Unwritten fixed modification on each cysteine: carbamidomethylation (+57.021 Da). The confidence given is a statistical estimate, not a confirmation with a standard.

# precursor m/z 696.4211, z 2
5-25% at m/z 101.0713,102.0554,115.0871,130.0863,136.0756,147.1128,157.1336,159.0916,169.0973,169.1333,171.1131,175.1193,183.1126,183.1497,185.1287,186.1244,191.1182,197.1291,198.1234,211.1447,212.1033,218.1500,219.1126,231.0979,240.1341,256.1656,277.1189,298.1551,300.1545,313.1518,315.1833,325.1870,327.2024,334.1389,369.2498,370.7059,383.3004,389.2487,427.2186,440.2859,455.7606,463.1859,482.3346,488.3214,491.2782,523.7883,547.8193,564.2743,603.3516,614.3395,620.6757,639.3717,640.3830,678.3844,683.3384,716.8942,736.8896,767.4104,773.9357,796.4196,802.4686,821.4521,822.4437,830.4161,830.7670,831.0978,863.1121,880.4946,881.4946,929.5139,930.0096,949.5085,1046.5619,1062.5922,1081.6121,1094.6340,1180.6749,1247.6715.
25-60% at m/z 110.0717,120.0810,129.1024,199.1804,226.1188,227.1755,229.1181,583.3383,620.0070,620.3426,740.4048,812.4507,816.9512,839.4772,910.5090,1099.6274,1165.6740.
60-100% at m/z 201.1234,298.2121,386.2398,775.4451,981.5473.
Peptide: LLALAAVHDVLTR - almost certain, 99%
PTMs: none | Share of listed intensity explained: 33% | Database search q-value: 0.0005 | Observed mass: 1390.828 Da | Residues whose order the peaks leave open: L11-T12
Annotated peaks: 175.12 [y(1)], 389.25 [y(3)], 488.32 [y(4)], 603.35 [y(5)], 740.40 [y(6)], 370.71 [y(6)^2+], 839.48 [y(7)], 910.51 [y(8)], 455.76 [y(8)^2+], 981.55 [y(9)], 491.28 [y(9)^2+], 1094.63 [y(10)], 547.82 [y(10)^2+], 1165.67 [y(11)], 583.34 [y(11)^2+], 227.18 [b(2)], 298.21 [b(3)], 482.33 [b(5)], 822.44 [y(7)-NH3], 199.18 [a(2)], 256.17 [int ALA], 327.20 [int ALAA], 369.25 [int LALA], 110.07 [Imm-H]
Likely co-fragmented peptide: VEPQSLEQLLHPTIDPAAK, 3+, precursor 696.04. Ions: 147.11 [y(1)], 218.15 [y(2)], 229.12 [b(2)], 386.24 [y(4)], 812.45 [y(8)], 949.51 [y(9)], 1062.59 [y(10)]

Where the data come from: The sample analysed here came from Methylocystis hydrogenophila. Sample details: strain: SC2; material: cells. Protease used: trypsin. Measurements were performed with Q Exactive as the instrument.